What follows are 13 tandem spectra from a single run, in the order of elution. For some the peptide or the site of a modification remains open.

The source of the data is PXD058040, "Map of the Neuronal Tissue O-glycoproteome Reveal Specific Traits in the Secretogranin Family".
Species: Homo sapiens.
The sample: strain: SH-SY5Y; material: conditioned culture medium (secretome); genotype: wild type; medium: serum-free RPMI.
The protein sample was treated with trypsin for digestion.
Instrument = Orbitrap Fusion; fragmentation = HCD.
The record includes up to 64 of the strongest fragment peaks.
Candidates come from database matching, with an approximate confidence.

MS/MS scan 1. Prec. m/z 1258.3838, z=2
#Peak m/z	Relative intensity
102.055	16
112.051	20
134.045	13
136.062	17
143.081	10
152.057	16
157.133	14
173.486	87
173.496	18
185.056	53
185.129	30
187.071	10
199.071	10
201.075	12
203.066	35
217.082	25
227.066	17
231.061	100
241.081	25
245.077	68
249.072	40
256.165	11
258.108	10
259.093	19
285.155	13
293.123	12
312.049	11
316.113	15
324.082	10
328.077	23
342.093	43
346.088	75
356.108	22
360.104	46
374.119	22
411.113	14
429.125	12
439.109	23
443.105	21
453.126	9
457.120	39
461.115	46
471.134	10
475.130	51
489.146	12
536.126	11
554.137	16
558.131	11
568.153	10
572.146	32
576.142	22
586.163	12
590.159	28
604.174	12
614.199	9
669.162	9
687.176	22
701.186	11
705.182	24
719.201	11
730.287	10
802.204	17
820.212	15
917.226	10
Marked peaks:
- y1+, 134.045
- y2+, 249.072
- b2+, 185.129
- b3+, 256.165
- b7+, 730.287
- y2-H2O+, 231.061
- y3-H2O+, 346.088
- y4-H2O+, 461.115
- y5-H2O+, 576.142
- y6-H2O+, 705.182
- y7-H2O+, 820.212
- a2+, 157.133
- AAD internal, 258.108
- ADE internal, 316.113
- DED-H2O internal, 342.093
- DEE-H2O internal, 356.108
- DED internal, 360.104
- DEE internal, 374.119
- DEDD internal, 475.130
- DDEE internal, 489.146
- immonium E, 102.055
Proposed peptide: LAADEDDDDDDEEDDDEDDDDD
ID confidence: possible
Other candidates: none

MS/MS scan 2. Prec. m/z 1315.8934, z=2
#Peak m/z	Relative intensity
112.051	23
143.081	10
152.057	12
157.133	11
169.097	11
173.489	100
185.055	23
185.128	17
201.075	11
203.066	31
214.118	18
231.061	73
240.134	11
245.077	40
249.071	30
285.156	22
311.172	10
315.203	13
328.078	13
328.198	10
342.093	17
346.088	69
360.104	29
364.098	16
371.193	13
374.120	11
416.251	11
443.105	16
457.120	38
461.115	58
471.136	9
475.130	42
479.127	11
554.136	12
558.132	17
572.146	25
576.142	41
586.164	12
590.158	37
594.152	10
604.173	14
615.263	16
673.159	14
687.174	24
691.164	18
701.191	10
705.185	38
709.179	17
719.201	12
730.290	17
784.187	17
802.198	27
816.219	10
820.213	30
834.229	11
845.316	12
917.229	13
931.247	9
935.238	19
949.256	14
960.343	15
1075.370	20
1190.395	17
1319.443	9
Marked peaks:
- y2+, 249.071
- y3+, 364.098
- y4+, 479.127
- y5+, 594.152
- y6+, 709.179
- b2+, 185.128
- b4+, 371.193
- b6+, 615.263
- b7+, 730.290
- b8+, 845.316
- b9+, 960.343
- b10+, 1075.370
- b11+, 1190.395
- b12+, 1319.443
- y2-H2O+, 231.061
- y3-H2O+, 346.088
- y4-H2O+, 461.115
- y5-H2O+, 576.142
- y6-H2O+, 691.164
- y7-H2O+, 820.213
- y8-H2O+, 935.238
- a2+, 157.133
- DED-H2O internal, 342.093
- DED internal, 360.104
- DEE internal, 374.120
- DEDD internal, 475.130
Proposed peptide: LAADEDDDDDDEEDDDEDDDDDD
ID confidence: confident
Other candidates: none

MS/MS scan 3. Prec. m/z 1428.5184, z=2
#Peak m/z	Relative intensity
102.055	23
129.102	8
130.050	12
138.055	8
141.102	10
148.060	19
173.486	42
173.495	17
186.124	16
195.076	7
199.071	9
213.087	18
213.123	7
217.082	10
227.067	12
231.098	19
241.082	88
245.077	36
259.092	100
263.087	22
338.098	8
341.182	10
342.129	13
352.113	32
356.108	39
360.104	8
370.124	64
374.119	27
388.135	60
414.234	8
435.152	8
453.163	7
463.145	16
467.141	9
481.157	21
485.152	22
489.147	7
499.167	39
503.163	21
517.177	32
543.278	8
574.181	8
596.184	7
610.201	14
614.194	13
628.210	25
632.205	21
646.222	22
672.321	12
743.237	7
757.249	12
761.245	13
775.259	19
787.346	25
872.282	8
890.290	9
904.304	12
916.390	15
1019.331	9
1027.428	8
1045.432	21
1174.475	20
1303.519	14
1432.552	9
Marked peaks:
- y1+, 148.060
- y2+, 263.087
- b1+, 186.124
- b3+, 414.234
- b4+, 543.278
- b5+, 672.321
- b6+, 787.346
- b7+, 916.390
- b8+, 1045.432
- b9+, 1174.475
- b10+, 1303.519
- b11+, 1432.552
- y1-H2O+, 130.050
- y2-H2O+, 245.077
- y3-H2O+, 374.119
- y4-H2O+, 503.163
- y5-H2O+, 632.205
- y6-H2O+, 761.245
- y7-H2O+, 890.290
- y8-H2O+, 1019.331
- b8-H2O+, 1027.428
- EEE-H2O internal, 370.124
- EEE internal, 388.135
- EEEE internal, 517.177
- immonium E, 102.055
Proposed peptide: [Carbamidomethyl]-KVEEEDEEEEEEEEEEEEEEDE
ID confidence: probable
Other candidates: none

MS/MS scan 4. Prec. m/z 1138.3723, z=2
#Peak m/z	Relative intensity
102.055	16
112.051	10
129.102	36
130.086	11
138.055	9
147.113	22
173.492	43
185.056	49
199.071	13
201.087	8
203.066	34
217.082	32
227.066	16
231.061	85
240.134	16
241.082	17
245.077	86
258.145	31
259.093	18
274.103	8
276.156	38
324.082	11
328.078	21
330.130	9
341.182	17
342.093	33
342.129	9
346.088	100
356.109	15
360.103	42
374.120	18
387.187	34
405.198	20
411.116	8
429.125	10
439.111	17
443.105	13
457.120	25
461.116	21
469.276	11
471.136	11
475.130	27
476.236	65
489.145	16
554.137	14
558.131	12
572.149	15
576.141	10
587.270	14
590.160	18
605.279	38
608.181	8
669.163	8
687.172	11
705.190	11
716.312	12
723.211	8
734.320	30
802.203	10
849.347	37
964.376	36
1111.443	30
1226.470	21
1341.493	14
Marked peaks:
- y1+, 147.113
- y2+, 276.156
- y3+, 405.198
- y4+, 476.236
- y5+, 605.279
- y6+, 734.320
- y7+, 849.347
- y8+, 964.376
- y9+, 1111.443
- y10+, 1226.470
- y11+, 1341.493
- b2+, 231.061
- b3+, 346.088
- b4+, 475.130
- b5+, 590.160
- b6+, 705.190
- y1-H2O+, 129.102
- y1-NH3+, 130.086
- y2-H2O+, 258.145
- y3-H2O+, 387.187
- y5-H2O+, 587.270
- y6-H2O+, 716.312
- b3-H2O+, 328.078
- b4-H2O+, 457.120
- b5-H2O+, 572.149
- b6-H2O+, 687.172
- b7-H2O+, 802.203
- a2+, 203.066
- EA internal, 201.087
- DE-CO internal, 217.082
- DE-H2O internal, 227.066
- EE-H2O internal, 241.082
- DE internal, 245.077
- EE internal, 259.093
- EEA internal, 330.130
- DDE-H2O internal, 342.093
- DEE-H2O internal, 356.109
- DDE internal, 360.103
- DEE internal, 374.120
- DDDD internal, 461.116
- DDEE internal, 489.145
- immonium E, 102.055
Proposed peptide: DDDEDDDDDDFDDEEAEEK
ID confidence: confident
Other candidates: none

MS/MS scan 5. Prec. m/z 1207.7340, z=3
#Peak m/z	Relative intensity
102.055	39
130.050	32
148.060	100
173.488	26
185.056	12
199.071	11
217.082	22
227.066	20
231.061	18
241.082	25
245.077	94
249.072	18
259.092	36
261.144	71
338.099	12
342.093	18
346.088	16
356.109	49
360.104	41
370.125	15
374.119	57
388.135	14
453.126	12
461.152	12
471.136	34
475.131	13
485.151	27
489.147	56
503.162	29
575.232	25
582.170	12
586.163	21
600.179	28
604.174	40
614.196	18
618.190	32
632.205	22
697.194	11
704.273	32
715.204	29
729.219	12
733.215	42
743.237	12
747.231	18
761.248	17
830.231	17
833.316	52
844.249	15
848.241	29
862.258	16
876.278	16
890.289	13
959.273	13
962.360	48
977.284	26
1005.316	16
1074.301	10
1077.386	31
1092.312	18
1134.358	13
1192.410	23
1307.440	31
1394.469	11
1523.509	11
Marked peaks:
- y1+, 148.060
- y2+, 261.144
- b5+, 575.232
- b6+, 704.273
- b7+, 833.316
- b8+, 962.360
- b9+, 1077.386
- b10+, 1192.410
- b11+, 1307.440
- b12+, 1394.469
- b13+, 1523.509
- y1-H2O+, 130.050
- EDD-H2O internal, 342.093
- DDD internal, 346.088
- DEE-H2O internal, 356.109
- EDD internal, 360.104
- EEE-H2O internal, 370.125
- DEE internal, 374.119
- EEE internal, 388.135
- SDEE internal, 461.152
- EDDD internal, 475.131
- EEDD internal, 489.147
- DEEE internal, 503.162
- immonium E, 102.055
Proposed peptide: KEDSDEEEDDDSEEDEEDDEDEDEDEDEIE
ID confidence: probable
Other candidates: none

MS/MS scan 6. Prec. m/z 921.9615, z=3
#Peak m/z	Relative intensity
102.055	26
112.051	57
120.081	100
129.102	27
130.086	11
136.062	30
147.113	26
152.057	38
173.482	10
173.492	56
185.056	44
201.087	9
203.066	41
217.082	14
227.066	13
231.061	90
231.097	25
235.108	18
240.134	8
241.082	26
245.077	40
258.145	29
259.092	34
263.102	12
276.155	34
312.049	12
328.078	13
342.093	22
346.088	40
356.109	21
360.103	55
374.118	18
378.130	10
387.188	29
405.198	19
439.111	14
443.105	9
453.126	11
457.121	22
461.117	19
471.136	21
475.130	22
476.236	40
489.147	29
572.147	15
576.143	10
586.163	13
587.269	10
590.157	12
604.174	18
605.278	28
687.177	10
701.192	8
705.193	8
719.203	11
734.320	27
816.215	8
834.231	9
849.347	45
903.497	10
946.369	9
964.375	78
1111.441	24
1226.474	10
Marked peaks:
- y1+, 147.113
- y2+, 276.155
- y3+, 405.198
- y4+, 476.236
- y5+, 605.278
- y6+, 734.320
- y7+, 849.347
- y8+, 964.375
- y9+, 1111.441
- y10+, 1226.474
- b2+, 231.061
- b3+, 360.103
- b4+, 489.147
- b5+, 604.174
- b6+, 719.203
- b7+, 834.231
- y1-H2O+, 129.102
- y1-NH3+, 130.086
- y2-H2O+, 258.145
- y3-H2O+, 387.188
- y5-H2O+, 587.269
- y8-H2O+, 946.369
- b3-H2O+, 342.093
- b4-H2O+, 471.136
- b5-H2O+, 586.163
- b6-H2O+, 701.192
- b7-H2O+, 816.215
- a2+, 203.066
- EA internal, 201.087
- DE-CO internal, 217.082
- DE-H2O internal, 227.066
- EE-CO internal, 231.097
- DF-CO internal, 235.108
- EE-H2O internal, 241.082
- DE internal, 245.077
- EE internal, 259.092
- DF internal, 263.102
- DDD internal, 346.088
- DEE-H2O internal, 356.109
- DEE internal, 374.118
- DDF internal, 378.130
- DDDD internal, 461.117
- EDDD internal, 475.130
- immonium E, 102.055
- immonium F, 120.081
Proposed peptide: DDEEDDDEDDDDDDFDDEEAEEK
ID confidence: confident
Other candidates: none

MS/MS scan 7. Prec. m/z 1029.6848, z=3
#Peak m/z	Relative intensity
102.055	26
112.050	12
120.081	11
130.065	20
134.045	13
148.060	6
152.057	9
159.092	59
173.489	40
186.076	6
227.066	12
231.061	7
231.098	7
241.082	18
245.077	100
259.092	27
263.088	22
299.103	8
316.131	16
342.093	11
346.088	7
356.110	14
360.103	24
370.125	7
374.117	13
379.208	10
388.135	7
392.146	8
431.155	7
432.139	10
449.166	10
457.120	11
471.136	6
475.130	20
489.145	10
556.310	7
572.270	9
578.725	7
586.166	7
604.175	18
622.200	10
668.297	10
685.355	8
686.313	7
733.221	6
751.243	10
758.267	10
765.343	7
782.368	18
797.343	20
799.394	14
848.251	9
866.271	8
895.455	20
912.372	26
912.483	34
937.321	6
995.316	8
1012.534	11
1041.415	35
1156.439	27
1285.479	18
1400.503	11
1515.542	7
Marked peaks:
- y1+, 134.045
- y2+, 263.088
- y3+, 449.166
- b3+, 379.208
- b6+, 668.297
- b7+, 797.343
- b8+, 912.372
- b9+, 1041.415
- b10+, 1156.439
- b10++, 578.725
- b11+, 1285.479
- b12+, 1400.503
- b13+, 1515.542
- b13++, 758.267
- y2-H2O+, 245.077
- y3-H2O+, 431.155
- DD internal, 231.061
- EE-CO internal, 231.098
- EE-H2O internal, 241.082
- EE internal, 259.092
- EW internal, 316.131
- DED-H2O internal, 342.093
- DDD internal, 346.088
- EDE-H2O internal, 356.110
- DED internal, 360.103
- EDE internal, 374.117
- EDF internal, 392.146
- DEDD internal, 475.130
- DEDE internal, 489.145
- immonium E, 102.055
- immonium F, 120.081
- immonium W, 159.092
Proposed peptide: [Carbamidomethyl]-AIHSSDEDEDEDDEEDFEDDDEWED
ID confidence: possible
Other candidates: AIH[Carbamidomethyl]SSDEDEDEDDEEDFEDDDEWED - unlikely
Too few site-determining ions to place the modification firmly.

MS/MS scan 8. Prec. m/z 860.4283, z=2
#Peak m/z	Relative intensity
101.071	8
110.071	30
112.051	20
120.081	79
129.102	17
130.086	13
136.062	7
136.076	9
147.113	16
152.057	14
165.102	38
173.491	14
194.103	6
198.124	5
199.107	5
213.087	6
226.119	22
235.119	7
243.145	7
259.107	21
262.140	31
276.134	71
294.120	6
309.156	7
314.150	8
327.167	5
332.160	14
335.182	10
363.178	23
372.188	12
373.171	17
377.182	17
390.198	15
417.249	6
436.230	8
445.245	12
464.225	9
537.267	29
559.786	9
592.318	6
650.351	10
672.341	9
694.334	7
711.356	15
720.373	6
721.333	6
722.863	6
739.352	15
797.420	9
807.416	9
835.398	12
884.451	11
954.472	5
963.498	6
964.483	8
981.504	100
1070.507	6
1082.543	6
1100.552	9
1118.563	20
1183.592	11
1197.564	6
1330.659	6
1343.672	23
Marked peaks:
- y1+, 147.113
- y2+, 262.140
- y3+, 390.198
- y4+, 537.267
- y5+, 650.351
- y6+, 797.420
- y7+, 884.451
- y8+, 981.504
- y9+, 1118.563
- y9++, 559.786
- y11+, 1343.672
- y11++, 672.341
- y12++, 722.863
- b2+, 276.134
- b3+, 377.182
- b6+, 739.352
- b9+, 1070.507
- b10+, 1183.592
- b11+, 1330.659
- y1-H2O+, 129.102
- y1-NH3+, 130.086
- y3-H2O+, 372.188
- y3-NH3+, 373.171
- y8-H2O+, 963.498
- y8-NH3+, 964.483
- y9-H2O+, 1100.552
- b2-NH3+, 259.107
- a6+, 711.356
- PQ-CO internal, 198.124
- TP internal, 199.107
- PQ internal, 226.119
- HP internal, 235.119
- QTP-H2O internal, 309.156
- PSF-H2O internal, 314.150
- QTP internal, 327.167
- PSF internal, 332.160
- PQH internal, 363.178
- PSFL internal, 445.245
- TPQH internal, 464.225
- PQHPSF internal, 694.334
- PSFLFQ internal, 720.373
- immonium Q, 101.071
- immonium H, 110.071
- immonium F, 120.081
Proposed peptide: FQTPQHPSFLFQDK
ID confidence: confident
Other candidates: none

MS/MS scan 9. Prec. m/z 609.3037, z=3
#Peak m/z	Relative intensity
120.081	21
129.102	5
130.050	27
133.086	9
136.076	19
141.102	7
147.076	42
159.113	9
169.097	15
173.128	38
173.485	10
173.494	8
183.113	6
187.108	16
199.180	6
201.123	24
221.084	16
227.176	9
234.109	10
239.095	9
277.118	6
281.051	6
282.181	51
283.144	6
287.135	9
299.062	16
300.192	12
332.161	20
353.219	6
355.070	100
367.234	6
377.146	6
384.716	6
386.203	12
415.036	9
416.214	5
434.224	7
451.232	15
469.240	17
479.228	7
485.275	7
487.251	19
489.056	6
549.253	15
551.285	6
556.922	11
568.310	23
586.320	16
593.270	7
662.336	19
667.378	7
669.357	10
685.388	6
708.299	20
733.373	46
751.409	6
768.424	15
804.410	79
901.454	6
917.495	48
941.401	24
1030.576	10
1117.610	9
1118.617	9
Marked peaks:
- y1+, 147.076
- y2+, 234.109
- y8+, 941.401
- b2+, 201.123
- b4+, 416.214
- b5+, 487.251
- b6+, 586.320
- b7+, 685.388
- y1-NH3+, 130.050
- b2-H2O+, 183.113
- b5-H2O+, 469.240
- b6-H2O+, 568.310
- b7-H2O+, 667.378
- b8-H2O+, 768.424
- a2+, 173.128
- VVT-H2O internal, 282.181
- TNA internal, 287.135
- VVT internal, 300.192
- PAY internal, 332.161
- FND internal, 377.146
- VTNA internal, 386.203
- PAYF internal, 479.228
- PAYFN internal, 593.270
- PAYFND internal, 708.299
- immonium F, 120.081
- immonium Y, 136.076
Proposed peptide: TVTNAVVTVPAYFNDSQ
ID confidence: confident
Other candidates: none

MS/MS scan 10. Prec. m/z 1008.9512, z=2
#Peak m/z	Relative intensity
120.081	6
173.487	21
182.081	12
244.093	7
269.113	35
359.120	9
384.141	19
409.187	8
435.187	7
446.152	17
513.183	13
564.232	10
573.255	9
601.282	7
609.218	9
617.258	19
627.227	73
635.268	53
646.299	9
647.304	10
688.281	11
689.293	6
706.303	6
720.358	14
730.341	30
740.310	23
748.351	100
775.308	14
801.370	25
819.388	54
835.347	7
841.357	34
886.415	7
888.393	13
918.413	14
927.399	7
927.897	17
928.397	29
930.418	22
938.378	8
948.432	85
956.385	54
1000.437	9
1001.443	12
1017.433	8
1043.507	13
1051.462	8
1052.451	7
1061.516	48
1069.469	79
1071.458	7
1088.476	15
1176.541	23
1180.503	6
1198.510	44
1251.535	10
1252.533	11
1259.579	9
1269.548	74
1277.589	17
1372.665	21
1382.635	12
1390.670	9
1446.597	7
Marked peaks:
- y1+, 182.081
- y2+, 269.113
- y3+, 384.141
- y4+, 513.183
- y5+, 627.227
- y6+, 740.310
- y7+, 841.357
- y8+, 956.385
- y9+, 1069.469
- y10+, 1198.510
- y11+, 1269.548
- y12+, 1382.635
- b4+, 435.187
- b5+, 564.232
- b6+, 635.268
- b7+, 748.351
- b8+, 819.388
- b9+, 948.432
- b10+, 1061.516
- b11+, 1176.541
- b12+, 1277.589
- b13+, 1390.670
- y5-H2O+, 609.218
- y8-H2O+, 938.378
- y9-H2O+, 1051.462
- y9-NH3+, 1052.451
- y10-H2O+, 1180.503
- y11-H2O+, 1251.535
- y11-NH3+, 1252.533
- b6-H2O+, 617.258
- b7-H2O+, 730.341
- b9-H2O+, 930.418
- b10-H2O+, 1043.507
- b12-H2O+, 1259.579
- b13-H2O+, 1372.665
- a7+, 720.358
- precursor-NH3++, 1000.437
- NE internal, 244.093
- NED internal, 359.120
- NEDS internal, 446.152
- immonium F, 120.081
Proposed peptide: TAFDEAIAELDTLNEDSY
ID confidence: confident
Other candidates: none

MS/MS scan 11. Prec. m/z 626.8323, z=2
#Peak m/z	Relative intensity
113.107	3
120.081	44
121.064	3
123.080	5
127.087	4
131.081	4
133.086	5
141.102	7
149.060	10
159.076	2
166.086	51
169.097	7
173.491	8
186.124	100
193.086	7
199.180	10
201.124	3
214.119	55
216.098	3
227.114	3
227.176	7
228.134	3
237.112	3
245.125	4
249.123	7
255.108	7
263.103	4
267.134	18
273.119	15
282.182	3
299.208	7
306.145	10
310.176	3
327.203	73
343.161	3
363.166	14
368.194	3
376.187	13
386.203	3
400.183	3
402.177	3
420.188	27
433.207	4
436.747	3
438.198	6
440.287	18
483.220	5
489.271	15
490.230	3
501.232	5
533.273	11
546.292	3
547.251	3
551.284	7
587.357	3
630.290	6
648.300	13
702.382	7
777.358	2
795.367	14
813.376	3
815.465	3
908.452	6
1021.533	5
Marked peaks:
- y1+, 166.086
- y2+, 267.134
- y5+, 438.198
- y6+, 551.284
- y8+, 813.376
- b2+, 214.119
- b3+, 327.203
- b4+, 440.287
- b5+, 587.357
- b6+, 702.382
- b7+, 815.465
- y2-H2O+, 249.123
- y3-H2O+, 306.145
- y4-H2O+, 363.166
- y5-H2O+, 420.188
- y6-H2O+, 533.273
- y7-H2O+, 648.300
- y8-H2O+, 795.367
- y9-H2O+, 908.452
- y10-H2O+, 1021.533
- b3-NH3+, 310.176
- a2+, 186.124
- a3+, 299.208
- GT-CO internal, 131.081
- GT internal, 159.076
- LI-CO internal, 199.180
- GGT internal, 216.098
- LI internal, 227.176
- LGG internal, 228.134
- FD internal, 263.103
- GGGT internal, 273.119
- DLGG internal, 343.161
- IFD internal, 376.187
- FDLG internal, 433.207
- LIFD internal, 489.271
- immonium F, 120.081
Proposed peptide: NVLIFDLGGGTF
ID confidence: confident
Other candidates: none

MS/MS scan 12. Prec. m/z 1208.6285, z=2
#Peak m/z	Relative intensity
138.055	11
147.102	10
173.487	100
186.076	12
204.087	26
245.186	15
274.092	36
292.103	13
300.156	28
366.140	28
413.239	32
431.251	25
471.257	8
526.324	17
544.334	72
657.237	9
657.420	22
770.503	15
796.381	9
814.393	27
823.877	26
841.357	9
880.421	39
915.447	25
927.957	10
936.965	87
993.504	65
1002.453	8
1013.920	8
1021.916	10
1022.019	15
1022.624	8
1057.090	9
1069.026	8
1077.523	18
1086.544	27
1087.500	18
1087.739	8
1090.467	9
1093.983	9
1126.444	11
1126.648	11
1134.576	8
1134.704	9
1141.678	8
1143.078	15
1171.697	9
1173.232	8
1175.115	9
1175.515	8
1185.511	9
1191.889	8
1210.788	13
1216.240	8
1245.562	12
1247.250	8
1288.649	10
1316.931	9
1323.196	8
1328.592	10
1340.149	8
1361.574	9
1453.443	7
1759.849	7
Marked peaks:
- y2+, 245.186
- y4+, 431.251
- y5+, 544.334
- y6+, 657.420
- y7+, 770.503
- y11+, 1171.697
- b5+, 471.257
- b8+, 814.393
- b9+, 915.447
- b11+, 1087.500
- b13+, 1245.562
- b18+, 1759.849
- y4-H2O+, 413.239
- y5-H2O+, 526.324
- b8-H2O+, 796.381
- b14-H2O+, 1328.592
- IGE internal, 300.156
Proposed peptide: VATAQDDITGDGTTSNVLIIGELL
ID confidence: probable
Other candidates: none

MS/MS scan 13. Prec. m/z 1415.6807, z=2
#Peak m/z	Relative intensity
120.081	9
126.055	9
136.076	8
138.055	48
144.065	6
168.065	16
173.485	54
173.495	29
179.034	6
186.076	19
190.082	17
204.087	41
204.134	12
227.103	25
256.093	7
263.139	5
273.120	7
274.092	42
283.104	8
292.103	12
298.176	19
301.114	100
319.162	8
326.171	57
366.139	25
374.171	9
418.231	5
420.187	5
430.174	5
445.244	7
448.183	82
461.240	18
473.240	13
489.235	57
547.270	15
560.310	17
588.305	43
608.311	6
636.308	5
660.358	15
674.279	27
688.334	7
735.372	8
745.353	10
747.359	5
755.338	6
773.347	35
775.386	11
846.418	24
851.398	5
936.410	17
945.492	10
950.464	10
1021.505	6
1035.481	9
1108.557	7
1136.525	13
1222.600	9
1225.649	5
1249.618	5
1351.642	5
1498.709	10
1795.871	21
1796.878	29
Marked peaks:
- y2+, 204.134
- y3+, 319.162
- y4+, 418.231
- y5+, 547.270
- y6+, 660.358
- y7+, 775.386
- y8+, 846.418
- y9+, 945.492
- y10+, 1108.557
- y11+, 1222.600
- y12+, 1351.642
- y13+, 1498.709
- y16+, 1795.871
- b2+, 301.114
- b3+, 448.183
- b5+, 674.279
- b6+, 773.347
- b7+, 936.410
- b8+, 1035.481
- b2-H2O+, 283.104
- b3-H2O+, 430.174
- b6-H2O+, 755.338
- a2+, 273.120
- a3+, 420.187
- a6+, 745.353
- VPT internal, 298.176
- PEV internal, 326.171
- FPE internal, 374.171
- PTVF internal, 445.244
- YVPT internal, 461.240
- FPEV internal, 473.240
- PEVY internal, 489.235
- PEVYV internal, 588.305
- PTVFEN internal, 688.334
- immonium F, 120.081
- immonium Y, 136.076
- y16+ isotope, 1796.878
Proposed peptide: [Carbamidomethyl]-DQFPEVYVPTVFENYVADIEVDGK
ID confidence: likely
Other candidates: none